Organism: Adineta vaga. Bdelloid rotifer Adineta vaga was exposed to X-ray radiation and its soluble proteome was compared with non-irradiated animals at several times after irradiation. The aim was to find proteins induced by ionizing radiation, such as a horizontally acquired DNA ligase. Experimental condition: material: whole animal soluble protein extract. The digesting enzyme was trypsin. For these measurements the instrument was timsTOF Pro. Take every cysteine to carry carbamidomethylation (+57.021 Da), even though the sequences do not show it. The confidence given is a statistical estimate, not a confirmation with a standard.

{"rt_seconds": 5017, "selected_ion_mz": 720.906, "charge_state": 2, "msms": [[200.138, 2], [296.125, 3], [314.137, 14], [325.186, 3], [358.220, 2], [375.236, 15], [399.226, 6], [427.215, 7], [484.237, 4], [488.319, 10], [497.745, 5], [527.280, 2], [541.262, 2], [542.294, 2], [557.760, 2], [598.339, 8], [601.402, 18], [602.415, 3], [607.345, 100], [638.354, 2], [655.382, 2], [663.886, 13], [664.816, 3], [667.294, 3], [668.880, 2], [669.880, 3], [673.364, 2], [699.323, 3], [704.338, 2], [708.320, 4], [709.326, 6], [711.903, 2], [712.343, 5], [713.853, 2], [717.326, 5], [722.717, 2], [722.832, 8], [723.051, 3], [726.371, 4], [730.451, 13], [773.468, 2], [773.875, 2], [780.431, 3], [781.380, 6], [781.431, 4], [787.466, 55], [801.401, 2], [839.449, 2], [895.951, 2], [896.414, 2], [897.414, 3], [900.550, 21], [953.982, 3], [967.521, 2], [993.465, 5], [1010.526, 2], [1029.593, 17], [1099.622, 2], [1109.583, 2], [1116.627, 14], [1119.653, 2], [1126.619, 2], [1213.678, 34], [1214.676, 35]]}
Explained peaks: 375.236 -> y3 +SLR | 488.319 -> y4 +I | 601.402 -> y5 +L | 730.451 -> y6 +E | 787.466 -> y7 +G | 900.550 -> y8 +I | 1029.593 -> y9 +E | 1116.627 -> y10 +S | 1213.678 -> y11 +P | 607.345 -> y11 2+ | 663.886 -> y12 2+ +L | 325.186 -> b3 +NLP | 541.262 -> b5 +SE | 598.339 -> y11-H2O 2+ | 200.138 -> a2 | 711.903 -> p-H2O 2+ | 296.125 -> internal PSE-H2O | 314.137 -> internal PSE | 427.215 -> internal LPSE | 484.237 -> internal PSEIG | 1214.676 -> y11 M+1
Ranked matches:
- NLPSEIGELISLR (confident)
Mods: none
Elemental formula: C63H109N17O21
Monoisotopic mass: 1439.7984 Da
Cleavages seen: 10 of 12
Measured neutral mass: 1439.797 Da